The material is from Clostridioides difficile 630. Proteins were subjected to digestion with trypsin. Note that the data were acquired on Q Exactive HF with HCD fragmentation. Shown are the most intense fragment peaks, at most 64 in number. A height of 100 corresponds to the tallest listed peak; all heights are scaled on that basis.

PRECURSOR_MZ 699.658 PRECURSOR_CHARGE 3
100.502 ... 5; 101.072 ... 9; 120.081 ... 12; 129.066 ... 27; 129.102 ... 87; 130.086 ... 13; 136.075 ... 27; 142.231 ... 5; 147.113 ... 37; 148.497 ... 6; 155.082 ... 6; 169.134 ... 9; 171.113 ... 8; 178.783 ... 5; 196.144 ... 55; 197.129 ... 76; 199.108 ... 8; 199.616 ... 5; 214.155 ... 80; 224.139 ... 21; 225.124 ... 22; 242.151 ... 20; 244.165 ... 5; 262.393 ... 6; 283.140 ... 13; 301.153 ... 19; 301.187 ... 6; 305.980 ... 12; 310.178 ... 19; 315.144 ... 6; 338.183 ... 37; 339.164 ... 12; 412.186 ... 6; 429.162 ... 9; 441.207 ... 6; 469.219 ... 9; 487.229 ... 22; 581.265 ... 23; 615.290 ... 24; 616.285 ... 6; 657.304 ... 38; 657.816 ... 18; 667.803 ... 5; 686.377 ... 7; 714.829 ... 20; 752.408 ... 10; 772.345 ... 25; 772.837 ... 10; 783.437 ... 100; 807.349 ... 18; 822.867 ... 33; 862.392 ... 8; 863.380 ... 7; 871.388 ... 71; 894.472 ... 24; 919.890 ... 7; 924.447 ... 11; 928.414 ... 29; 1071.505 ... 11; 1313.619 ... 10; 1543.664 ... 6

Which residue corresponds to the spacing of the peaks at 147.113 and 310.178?
Delta = 163.065; match: tyrosine (Y) (residue mass 163.063).

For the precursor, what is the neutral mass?
Taking the proton mass 1.00728 off the m/z and then multiplying by 3 gives 2095.952 Da.

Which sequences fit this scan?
{"QINPTDDGGQFGDRGTQYK": 0.99}

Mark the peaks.
147.113: y1
310.178: y2
752.408: y6
924.447: y8
1071.505: y9
1313.619: y12
657.304: y12^2
714.829: y13^2
1543.664: y14
772.345: y14^2
822.867: y15^2
871.388: y16^2
581.265: y16^3
928.414: y17^2
242.151: b2
129.102: y1-18
130.086: y1-17
862.392: y16-18^2
919.890: y17-17^2
224.139: b2-18
225.124: b2-17
338.183: b3-18
339.164: b3-17
101.072: a1
214.155: a2
171.113: internal PT-28
199.108: internal PT
429.162: internal PTDD
120.081: immonium F
136.075: immonium Y